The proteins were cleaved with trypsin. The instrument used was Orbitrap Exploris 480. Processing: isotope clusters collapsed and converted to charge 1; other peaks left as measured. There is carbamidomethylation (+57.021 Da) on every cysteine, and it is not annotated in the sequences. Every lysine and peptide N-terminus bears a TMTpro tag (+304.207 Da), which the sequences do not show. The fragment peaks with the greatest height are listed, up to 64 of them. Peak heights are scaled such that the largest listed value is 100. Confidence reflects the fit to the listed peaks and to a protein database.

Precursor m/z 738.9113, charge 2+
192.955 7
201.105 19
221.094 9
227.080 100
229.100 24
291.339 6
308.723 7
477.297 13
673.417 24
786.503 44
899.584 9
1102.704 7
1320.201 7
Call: ATPVLLEPMMA - 99%
Modified residues: only the fixed ones | Chemical formula: C60[13C]7H114N12[15N]2O18S2 | Calculated monoisotopic mass: 1475.8052 Da | Intensity explained: 36% | Backbone bonds with an ion: 5 of 10 | Observed mass: 1475.808 Da
Fragment matches:
- y_2, 221.094
- b_2, 477.297
- b_4, 673.417
- b_5, 786.503
- b_6, 899.584